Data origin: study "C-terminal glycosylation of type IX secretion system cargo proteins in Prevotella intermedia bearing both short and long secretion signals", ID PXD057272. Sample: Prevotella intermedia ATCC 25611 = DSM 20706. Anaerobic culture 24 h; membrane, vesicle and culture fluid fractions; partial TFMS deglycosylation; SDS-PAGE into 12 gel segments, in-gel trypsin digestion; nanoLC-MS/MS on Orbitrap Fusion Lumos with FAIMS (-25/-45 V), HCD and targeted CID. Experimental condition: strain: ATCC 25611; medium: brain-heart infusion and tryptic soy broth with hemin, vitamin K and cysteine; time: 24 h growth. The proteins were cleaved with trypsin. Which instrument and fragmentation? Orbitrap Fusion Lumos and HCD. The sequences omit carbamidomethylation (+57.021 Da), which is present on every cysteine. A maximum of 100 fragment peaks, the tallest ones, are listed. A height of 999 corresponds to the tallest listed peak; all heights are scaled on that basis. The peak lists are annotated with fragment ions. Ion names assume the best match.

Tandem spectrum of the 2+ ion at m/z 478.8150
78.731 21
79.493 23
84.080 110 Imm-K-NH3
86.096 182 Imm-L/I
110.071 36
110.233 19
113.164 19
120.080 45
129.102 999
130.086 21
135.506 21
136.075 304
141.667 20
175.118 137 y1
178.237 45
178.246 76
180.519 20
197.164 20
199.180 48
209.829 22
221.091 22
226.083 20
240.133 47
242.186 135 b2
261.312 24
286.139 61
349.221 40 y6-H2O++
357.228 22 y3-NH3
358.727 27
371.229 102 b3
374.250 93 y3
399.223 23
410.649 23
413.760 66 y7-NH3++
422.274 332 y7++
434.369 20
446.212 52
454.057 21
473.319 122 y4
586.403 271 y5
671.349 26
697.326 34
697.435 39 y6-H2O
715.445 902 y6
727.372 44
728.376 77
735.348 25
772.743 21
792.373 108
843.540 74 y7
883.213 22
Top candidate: IKELVAKR
Confidence: confident, 99%
PTMs: none
Bond coverage: 6 of 7
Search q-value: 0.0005